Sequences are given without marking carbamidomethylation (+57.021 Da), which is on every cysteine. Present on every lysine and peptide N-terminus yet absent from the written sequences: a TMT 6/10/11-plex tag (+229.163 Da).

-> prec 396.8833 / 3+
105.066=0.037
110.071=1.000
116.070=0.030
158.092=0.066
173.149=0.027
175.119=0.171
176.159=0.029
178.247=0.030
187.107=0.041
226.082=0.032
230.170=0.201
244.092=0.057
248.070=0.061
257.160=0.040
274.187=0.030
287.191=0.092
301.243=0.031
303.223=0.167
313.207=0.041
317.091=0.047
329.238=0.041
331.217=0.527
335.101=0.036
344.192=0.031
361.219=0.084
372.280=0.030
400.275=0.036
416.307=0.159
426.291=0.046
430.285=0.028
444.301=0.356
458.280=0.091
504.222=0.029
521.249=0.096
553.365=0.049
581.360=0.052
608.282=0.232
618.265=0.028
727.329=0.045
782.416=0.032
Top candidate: TLHSCSVR - very strong
Mods: only the fixed ones
Monoisotopic mass: 1187.6284 Da
Share of listed intensity explained: 84%
Bond coverage: 7 of 7
From protein: Coatomer subunit beta (COPB1, P53618)
Species: Homo sapiens
Precursor neutral mass: 1187.628 Da
Fragment assignments: imm H = 110.071, y(1)-NH3+ = 158.092, y(1)+ = 175.119, int SV = 187.107, whole tag = 230.170, int SC = 248.070, y(2)-NH3+ = 257.160, y(2)+ = 274.187, a(1)+ = 303.223, int SCS-H2O = 317.091, b(1)+ = 331.217, int SCS = 335.101, y(3)-NH3+ = 344.192, y(3)+ = 361.219, a(2)+ = 416.307, b(2)-H2O+ = 426.291, b(2)+ = 444.301, y(4)-NH3+ = 504.222, y(4)+ = 521.249, a(3)+ = 553.365, b(3)+ = 581.360, y(5)+ = 608.282, y(6)-H2O+ = 727.329

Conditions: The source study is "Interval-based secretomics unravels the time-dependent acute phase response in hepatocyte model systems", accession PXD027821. The sample material stems from Homo sapiens. Sample conditions: material: secretome (cell culture supernatant). Digestion was done with trypsin. MS instrument: Q Exactive.